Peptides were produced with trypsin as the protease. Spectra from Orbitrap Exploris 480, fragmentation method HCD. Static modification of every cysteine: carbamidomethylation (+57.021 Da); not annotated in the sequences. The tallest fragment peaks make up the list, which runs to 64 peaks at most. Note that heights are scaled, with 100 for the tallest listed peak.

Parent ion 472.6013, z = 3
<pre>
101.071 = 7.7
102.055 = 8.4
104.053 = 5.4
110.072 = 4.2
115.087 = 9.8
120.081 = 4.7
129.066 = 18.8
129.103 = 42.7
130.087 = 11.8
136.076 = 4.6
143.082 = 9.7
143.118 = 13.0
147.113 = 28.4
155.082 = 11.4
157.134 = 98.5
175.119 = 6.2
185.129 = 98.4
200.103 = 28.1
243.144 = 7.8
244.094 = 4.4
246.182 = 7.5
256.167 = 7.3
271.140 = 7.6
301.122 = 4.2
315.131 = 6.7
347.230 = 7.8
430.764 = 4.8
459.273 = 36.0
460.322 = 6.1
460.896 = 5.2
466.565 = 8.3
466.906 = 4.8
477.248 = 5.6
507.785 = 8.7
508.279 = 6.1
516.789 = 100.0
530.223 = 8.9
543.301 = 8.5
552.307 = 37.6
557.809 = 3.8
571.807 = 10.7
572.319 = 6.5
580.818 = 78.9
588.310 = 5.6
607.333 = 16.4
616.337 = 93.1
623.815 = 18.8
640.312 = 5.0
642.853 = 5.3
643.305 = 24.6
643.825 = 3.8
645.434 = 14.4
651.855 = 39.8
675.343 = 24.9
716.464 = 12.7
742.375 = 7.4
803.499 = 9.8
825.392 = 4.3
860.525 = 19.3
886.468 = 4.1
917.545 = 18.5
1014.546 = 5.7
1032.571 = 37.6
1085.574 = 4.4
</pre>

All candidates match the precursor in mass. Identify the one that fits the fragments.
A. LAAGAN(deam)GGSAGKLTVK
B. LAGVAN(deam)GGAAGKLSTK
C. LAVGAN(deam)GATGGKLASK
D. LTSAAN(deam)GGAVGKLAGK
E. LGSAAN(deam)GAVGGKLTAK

A, namely LAAGAN(deam)GGSAGKLTVK. Looking at matched b and y ions, we get 18 for A, 4 for B, 4 for C, 3 for D and 4 for E.

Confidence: 99%
Assigned peaks:
* 147.113 = y1
* 246.182 = y2
* 347.230 = y3
* 645.434 = y6
* 716.464 = y7
* 803.499 = y8
* 860.525 = y9
* 430.764 = y9++
* 917.545 = y10
* 459.273 = y10++
* 1032.571 = y11
* 516.789 = y11++
* 552.307 = y12++
* 580.818 = y13++
* 616.337 = y14++
* 651.855 = y15++
* 185.129 = b2
* 256.167 = b3
* 129.103 = y1-H2O
* 130.087 = y1-NH3
* 507.785 = y11-H2O++
* 508.279 = y11-NH3++
* 543.301 = y12-H2O++
* 607.333 = y14-H2O++
* 642.853 = y15-H2O++
* 157.134 = a2
* 101.071 = internal AG-CO
* 115.087 = internal AA-CO
* 129.066 = internal AG
* 143.082 = internal AA
* 200.103 = internal AAG
* 244.094 = internal GAN(deam)
* 271.140 = internal AAGA
* 315.131 = internal AGAN(deam)